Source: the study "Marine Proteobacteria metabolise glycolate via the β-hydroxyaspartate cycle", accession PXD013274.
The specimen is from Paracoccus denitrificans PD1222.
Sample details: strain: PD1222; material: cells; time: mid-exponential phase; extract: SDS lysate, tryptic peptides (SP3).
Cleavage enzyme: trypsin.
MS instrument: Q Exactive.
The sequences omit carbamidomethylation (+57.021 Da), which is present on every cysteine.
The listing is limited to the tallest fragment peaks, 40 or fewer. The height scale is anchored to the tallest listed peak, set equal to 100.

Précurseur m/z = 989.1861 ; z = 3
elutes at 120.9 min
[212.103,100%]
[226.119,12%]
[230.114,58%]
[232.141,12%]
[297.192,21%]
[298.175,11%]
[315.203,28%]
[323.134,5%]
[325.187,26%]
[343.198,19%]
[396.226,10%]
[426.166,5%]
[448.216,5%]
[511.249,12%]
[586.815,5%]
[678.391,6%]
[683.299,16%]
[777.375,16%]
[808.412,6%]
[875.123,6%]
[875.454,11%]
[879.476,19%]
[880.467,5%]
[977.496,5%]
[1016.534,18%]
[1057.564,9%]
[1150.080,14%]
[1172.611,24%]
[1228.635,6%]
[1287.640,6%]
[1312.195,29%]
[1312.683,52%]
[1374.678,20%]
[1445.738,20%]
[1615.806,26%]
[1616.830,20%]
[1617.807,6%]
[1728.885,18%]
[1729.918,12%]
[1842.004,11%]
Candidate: GTALPAGVADGDVLLGLASDGVHSNGFSLVR
P(correct): 0.90
Other candidates: none close
PTMs: none
Explained intensity: 68%
Protein match: Phosphoribosylformylglycinamidine cyclo-ligase (purM, A1B8Z8)
Location: 169-199
Precursor neutral mass: 2964.536 Da
Order not shown by the fragments: G1-A3, P5-V8, A9-V13, G16-L17, G21-V22, S24-N25, G26-R31
Annotation: y6 at 678.391, y8 +SN at 879.476, y9 +H at 1016.534, y11 +GV at 1172.611, y11++ at 586.815, y12 +D at 1287.640, y13 +S at 1374.678, y14 +A at 1445.738, y16 +GL at 1615.806, y16++ at 808.412, y17 +L at 1728.885, y18 +L at 1842.004, y23++ at 1150.080, y27++ at 1312.195, b3 +GTA at 230.114, b4 +L at 343.198, b3-H2O at 212.103, b4-H2O at 325.187, a4 at 315.203, int PAG at 226.119, int PAGVA at 396.226, int PAGVAD at 511.249